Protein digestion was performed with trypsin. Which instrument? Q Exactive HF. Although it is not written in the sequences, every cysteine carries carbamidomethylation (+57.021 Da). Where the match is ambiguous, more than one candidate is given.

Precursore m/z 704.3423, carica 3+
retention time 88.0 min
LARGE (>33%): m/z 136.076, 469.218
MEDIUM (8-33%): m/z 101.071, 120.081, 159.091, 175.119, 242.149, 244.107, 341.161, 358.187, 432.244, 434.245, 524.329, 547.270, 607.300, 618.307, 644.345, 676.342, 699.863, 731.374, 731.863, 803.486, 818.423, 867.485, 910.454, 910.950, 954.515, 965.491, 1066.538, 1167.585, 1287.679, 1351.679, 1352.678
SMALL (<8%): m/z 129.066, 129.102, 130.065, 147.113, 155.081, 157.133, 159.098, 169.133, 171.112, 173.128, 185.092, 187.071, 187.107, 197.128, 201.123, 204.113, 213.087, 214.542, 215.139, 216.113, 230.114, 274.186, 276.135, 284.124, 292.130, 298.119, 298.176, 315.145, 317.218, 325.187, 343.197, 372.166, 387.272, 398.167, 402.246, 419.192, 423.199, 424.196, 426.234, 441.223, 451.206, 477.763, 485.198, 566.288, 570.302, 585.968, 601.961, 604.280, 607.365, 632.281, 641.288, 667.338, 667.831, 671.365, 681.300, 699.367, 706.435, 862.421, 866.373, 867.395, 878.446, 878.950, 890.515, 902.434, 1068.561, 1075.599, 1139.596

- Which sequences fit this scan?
  GAYPGWQPDANSPVM[Oxidation]HLVR
Est. probability: 99%

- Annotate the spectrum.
  101.071 -> a2, 129.066 -> b2, 136.076 -> imm. Y, 159.091 -> imm. W, 175.119 -> y1, 274.186 -> y2, 284.124 -> PDA internal, 292.130 -> b3, 341.161 -> PGW internal, 372.166 -> GWQ internal, 387.272 -> y3, 398.167 -> PDAN internal, 402.246 -> y7-64(2+), 434.245 -> y7(2+), 469.218 -> PGWQ internal, 477.763 -> y8(2+), 485.198 -> PDANS internal, 524.329 -> y4, 570.302 -> y10(2+), 607.300 -> y16(3+), 607.365 -> y5-64, 632.281 -> b6, 644.345 -> y12-64(2+), 667.338 -> y12-18(2+), 667.831 -> y12-17(2+), 671.365 -> y5, 676.342 -> y12(2+), 681.300 -> PGWQPD internal, 706.435 -> y6-64, 731.863 -> y13-17(2+), 803.486 -> y7-64, 867.485 -> y7, 878.446 -> y16-64(2+), 878.950 -> y16-64(2+) iso1, 890.515 -> y8-64, 910.454 -> y16(2+), 910.950 -> y16(2+) iso1, 954.515 -> y8, 1068.561 -> y9, 1075.599 -> y10-64, 1139.596 -> y10, 1287.679 -> y12-64, 1351.679 -> y12, 1352.678 -> y12 iso1